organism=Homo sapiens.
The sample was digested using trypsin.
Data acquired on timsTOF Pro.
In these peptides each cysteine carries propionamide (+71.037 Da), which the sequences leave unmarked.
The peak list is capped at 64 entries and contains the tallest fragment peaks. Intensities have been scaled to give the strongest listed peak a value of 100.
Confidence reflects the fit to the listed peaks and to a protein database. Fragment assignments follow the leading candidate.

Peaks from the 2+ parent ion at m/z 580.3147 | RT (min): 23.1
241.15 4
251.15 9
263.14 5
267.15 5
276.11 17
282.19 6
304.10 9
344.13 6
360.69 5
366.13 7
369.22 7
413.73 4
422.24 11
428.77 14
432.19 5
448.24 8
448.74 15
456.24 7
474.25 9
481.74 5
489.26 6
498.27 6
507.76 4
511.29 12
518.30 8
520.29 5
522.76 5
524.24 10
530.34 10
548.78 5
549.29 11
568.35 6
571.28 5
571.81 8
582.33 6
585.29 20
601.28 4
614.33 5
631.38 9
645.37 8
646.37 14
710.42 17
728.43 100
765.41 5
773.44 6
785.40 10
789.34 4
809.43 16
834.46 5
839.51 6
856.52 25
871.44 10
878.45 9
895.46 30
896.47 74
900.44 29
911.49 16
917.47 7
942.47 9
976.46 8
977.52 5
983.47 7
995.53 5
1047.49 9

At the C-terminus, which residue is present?
Lysine, written K.

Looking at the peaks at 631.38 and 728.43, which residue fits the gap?
Gap: 97.05 | Match: proline (P) | Residue mass: 97.05

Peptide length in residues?
Its length is 11 residues.

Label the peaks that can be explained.
518.30 = y6 | 631.38 = y7 | 728.43 = y8 | 856.52 = y9 | 428.77 = y9²⁺ | 304.10 = b2 | 432.19 = b3 | 871.44 = b8 | 942.47 = b9 | 710.42 = y8-H2O | 839.51 = y9-NH3 | 571.81 = precursor-NH3²⁺ | 369.22 = internal-PLAS | 511.29 = internal-PLASAA

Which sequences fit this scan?
CEKPLASAAAK - confident

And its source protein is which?
Transportin-3 (TNPO3, Q9Y5L0), residues 511 to 521.

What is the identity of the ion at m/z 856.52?
The signal at m/z 856.52 is annotated y9: the last 9 residues (KPLASAAAK), charge 1+.

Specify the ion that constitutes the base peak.
The peak at m/z 728.43 is y8: the last 8 residues (PLASAAAK), charge 1+.

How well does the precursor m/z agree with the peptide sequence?
Error in ppm: +7.0 (calculated m/z 580.3106).